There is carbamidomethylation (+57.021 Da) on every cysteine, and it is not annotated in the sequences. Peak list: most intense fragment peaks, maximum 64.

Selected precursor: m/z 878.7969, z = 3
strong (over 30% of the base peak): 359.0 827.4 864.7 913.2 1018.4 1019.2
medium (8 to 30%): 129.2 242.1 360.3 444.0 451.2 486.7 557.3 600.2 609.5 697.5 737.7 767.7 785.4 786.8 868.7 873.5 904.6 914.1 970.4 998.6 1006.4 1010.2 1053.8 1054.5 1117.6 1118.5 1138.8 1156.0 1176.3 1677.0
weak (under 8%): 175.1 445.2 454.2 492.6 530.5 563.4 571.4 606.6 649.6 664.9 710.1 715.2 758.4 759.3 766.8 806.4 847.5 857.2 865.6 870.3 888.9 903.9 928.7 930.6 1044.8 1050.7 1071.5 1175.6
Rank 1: [Carbamyl]-LKDEAPLPLAAQDSATGKPITDPSR - tentative
Precursor neutral mass: 2633.369 Da
Peak assignments:
m/z 175.1: y1
m/z 359.0: y3
m/z 454.2: b8++
m/z 557.3: y5-H2O
m/z 600.2: b5
m/z 649.6: b19+++
m/z 737.7: b14-H2O++
m/z 785.4: y7
m/z 864.7: y17++
m/z 903.9: y18-H2O++
m/z 913.2: y8 or y18++
m/z 970.4: y9
m/z 1018.4: y20++
m/z 1053.8: y21++
m/z 1054.5: y10-NH3
m/z 1071.5: y10
m/z 1118.5: y22++
m/z 1138.8: b22++
m/z 1175.6: y23++

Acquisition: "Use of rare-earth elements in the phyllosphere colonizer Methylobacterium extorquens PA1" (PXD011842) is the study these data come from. The sample under study is from Methylorubrum extorquens PA1. Experimental condition: strain: PA1; material: bacterial cells; setting: in planta (Arabidopsis thaliana phyllosphere). Protease used: trypsin. Tandem mass spectra were obtained on Orbitrap Fusion by means of HCD fragmentation. MS2 resolution: low (0.5 m/z tolerance).